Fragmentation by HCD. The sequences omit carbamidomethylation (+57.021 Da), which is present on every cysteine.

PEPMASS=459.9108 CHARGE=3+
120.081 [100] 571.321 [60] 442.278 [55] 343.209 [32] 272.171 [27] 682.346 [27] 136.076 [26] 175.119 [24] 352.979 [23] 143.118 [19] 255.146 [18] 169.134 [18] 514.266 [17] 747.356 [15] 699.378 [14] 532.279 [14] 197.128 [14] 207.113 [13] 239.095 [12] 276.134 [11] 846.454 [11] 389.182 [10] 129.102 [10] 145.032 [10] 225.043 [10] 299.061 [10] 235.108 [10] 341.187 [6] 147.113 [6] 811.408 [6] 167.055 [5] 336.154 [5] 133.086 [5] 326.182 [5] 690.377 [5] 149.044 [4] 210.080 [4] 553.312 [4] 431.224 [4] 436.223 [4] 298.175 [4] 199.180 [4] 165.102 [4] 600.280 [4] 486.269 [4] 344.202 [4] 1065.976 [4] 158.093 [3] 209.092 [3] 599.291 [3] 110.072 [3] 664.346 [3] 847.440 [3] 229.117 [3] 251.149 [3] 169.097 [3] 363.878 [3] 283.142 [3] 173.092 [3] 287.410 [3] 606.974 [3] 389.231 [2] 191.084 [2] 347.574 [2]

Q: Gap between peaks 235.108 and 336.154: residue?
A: They sit 101.046 apart, and that matches threonine (T) (residue mass 101.048).

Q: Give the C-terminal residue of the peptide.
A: That is arginine (R).

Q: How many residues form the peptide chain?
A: Its length is 12 residues.

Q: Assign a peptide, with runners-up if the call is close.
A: YATPVFQEVAPR
Estimated confidence: confident, 99%
Alternative assignments: n/a

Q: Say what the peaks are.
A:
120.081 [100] [immonium F] 571.321 [60] [y5] 442.278 [55] [y4] 343.209 [32] [y3] 272.171 [27] [y2] 682.346 [27] [y6-NH3] 136.076 [26] [immonium Y] 175.119 [24] [y1] 352.979 [23] [none] 143.118 [19] [none] 255.146 [18] [y2-NH3] 169.134 [18] [internal PV-CO] 514.266 [17] [b5-H2O] 747.356 [15] [none] 699.378 [14] [y6] 532.279 [14] [b5] 197.128 [14] [internal PV] 207.113 [13] [a2] 239.095 [12] [none] 276.134 [11] [internal FQ] 846.454 [11] [y7] 389.182 [10] [none] 129.102 [10] [none] 145.032 [10] [none] 225.043 [10] [none] 299.061 [10] [none] 235.108 [10] [b2] 341.187 [6] [y6-H2O++] 147.113 [6] [none] 811.408 [6] [none] 167.055 [5] [none] 336.154 [5] [b3] 133.086 [5] [none] 326.182 [5] [y3-NH3] 690.377 [5] [none] 149.044 [4] [none] 210.080 [4] [none] 553.312 [4] [y5-H2O] 431.224 [4] [none] 436.223 [4] [none] 298.175 [4] [internal TPV] 199.180 [4] [none] 165.102 [4] [none] 600.280 [4] [none] 486.269 [4] [none] 344.202 [4] [none] 1065.976 [4] [none] 158.093 [3] [y1-NH3] 209.092 [3] [none] 599.291 [3] [none] 110.072 [3] [none] 664.346 [3] [none] 847.440 [3] [none] 229.117 [3] [internal EV] 251.149 [3] [none] 169.097 [3] [internal AP] 363.878 [3] [none] 283.142 [3] [none] 173.092 [3] [internal AT] 287.410 [3] [none] 606.974 [3] [none] 389.231 [2] [none] 191.084 [2] [none] 347.574 [2] [none]